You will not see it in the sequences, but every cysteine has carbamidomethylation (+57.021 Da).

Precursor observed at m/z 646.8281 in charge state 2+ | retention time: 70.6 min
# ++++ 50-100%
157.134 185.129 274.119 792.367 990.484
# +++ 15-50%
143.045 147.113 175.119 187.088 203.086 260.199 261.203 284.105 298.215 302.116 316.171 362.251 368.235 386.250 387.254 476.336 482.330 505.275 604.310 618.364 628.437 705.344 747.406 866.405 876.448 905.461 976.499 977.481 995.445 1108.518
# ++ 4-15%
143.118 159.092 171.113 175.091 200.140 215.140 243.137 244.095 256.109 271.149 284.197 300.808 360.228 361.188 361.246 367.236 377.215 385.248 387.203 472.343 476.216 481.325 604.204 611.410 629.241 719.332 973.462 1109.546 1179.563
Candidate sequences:
1. IALEFDKDRAD, near certain
Modifications: none; Monoisotopic mass: 1291.6408 Da; Error: +0.6 ppm; Intensity explained: 27%; Bond coverage: 8 of 10; Protein: Serine beta-lactamase-like protein LACTB, mitochondrial (Lactb, D3ZFJ6); Residues: 540-550; Species: Rattus norvegicus; Neutral mass: 1291.642 Da; Order not fixed by the main ion series: R9-D11
Fragment ions: 157.134 is a2, 185.129 is b2, 298.215 is b3, 361.188 is y3, 476.216 is y4, 604.310 is y5, 719.332 is y6, 866.405 is y7, 995.445 is y8, 1108.518 is y9, 1179.563 is y10
Likely also present: DWNEELQTTR, 2+, precursor 646.30. Ions: 175.119 is y1, 302.116 is b2, 377.215 is y3, 505.275 is y4, 747.406 is y6, 876.448 is y7, 990.484 is y8

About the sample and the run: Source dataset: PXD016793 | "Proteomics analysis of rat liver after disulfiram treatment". organism=Rattus norvegicus. Conditions of this sample: strain: Sprague-Dawley; material: liver; treatment: disulfiram; dose: 100 mg/kg body weight; medium: standard diet; time: 12 weeks. Proteins were digested with trypsin. Run on Q Exactive, fragmented with HCD.